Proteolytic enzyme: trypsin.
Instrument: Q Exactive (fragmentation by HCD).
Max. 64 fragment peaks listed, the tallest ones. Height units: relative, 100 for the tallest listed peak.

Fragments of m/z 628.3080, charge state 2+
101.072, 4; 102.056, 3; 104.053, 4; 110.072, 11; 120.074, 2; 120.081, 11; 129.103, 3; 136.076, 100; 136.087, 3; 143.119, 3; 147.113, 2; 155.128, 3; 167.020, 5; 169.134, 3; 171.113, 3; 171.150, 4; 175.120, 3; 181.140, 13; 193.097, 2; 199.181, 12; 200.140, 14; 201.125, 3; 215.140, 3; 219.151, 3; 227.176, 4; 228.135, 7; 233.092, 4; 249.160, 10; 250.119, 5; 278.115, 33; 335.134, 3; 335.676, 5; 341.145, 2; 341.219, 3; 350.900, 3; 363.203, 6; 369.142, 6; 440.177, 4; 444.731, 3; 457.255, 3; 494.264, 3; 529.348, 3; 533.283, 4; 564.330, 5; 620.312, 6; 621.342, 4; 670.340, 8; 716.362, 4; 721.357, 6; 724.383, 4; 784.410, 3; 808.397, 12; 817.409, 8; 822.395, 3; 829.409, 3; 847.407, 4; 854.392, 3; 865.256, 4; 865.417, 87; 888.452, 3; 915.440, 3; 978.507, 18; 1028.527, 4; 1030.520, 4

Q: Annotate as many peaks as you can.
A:
102.056  E immonium
120.081  F immonium
136.076  Y immonium
143.119  IG-CO internal
171.113  IG internal
181.140  y1
250.119  a3
278.115  b3
457.255  y3
620.312  y4
721.357  y5
808.397  y6
847.407  y7-H2O
865.417  y7
978.507  y8

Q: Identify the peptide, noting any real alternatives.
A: GGYIGSTYFER[Label:13C(6)] (0.99)

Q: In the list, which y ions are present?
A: y1, y3, y4, y5, y6, y7 and y8.

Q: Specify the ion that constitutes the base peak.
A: You are looking at Y immonium at m/z 136.076, which corresponds to the immonium ion of tyrosine.